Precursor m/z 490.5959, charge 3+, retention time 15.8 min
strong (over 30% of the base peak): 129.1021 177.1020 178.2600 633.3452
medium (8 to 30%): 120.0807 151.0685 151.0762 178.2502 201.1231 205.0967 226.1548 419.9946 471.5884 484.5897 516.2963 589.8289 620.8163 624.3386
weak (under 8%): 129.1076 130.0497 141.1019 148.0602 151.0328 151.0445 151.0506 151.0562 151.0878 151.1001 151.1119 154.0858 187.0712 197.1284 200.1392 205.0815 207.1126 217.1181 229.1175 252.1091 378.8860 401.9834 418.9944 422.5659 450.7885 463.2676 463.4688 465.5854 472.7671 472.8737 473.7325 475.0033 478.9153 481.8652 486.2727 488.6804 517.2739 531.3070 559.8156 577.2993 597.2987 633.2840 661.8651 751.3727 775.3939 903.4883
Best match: GFSFKKNKKEAGE - near certain
Mods: none; Theoretical neutral mass: 1468.7674 Da; Error: -1.1 ppm; Intensity explained: 22%; Measured neutral mass: 1468.766 Da
Peak identities: imm F = 120.0807, y1-H2O = 130.0497, y1 = 148.0602, a2 = 177.1020, y2-H2O = 187.0712, y2 = 205.0815, b2 = 205.0967, y11+++ = 422.5659, y12+++ = 471.5884, prec-H2O+++ = 484.5897, y9++ = 516.2963, y10++ = 589.8289, b12++ = 661.8651, y7 = 775.3939, y8 = 903.4883

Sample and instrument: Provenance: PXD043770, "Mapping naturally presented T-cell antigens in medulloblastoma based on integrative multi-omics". The sample material stems from Homo sapiens. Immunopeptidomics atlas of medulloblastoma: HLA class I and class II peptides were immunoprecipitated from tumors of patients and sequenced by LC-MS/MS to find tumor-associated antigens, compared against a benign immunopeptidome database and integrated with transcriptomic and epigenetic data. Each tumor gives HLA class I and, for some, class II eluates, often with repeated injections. Sample details: material: brain tumor tissue; clinical group: medulloblastoma; extract: HLA class II immunoprecipitation (Tü39 and L243). No enzymatic digestion preceded the measurement of these peptides. Acquisition: HCD on Orbitrap Fusion Lumos.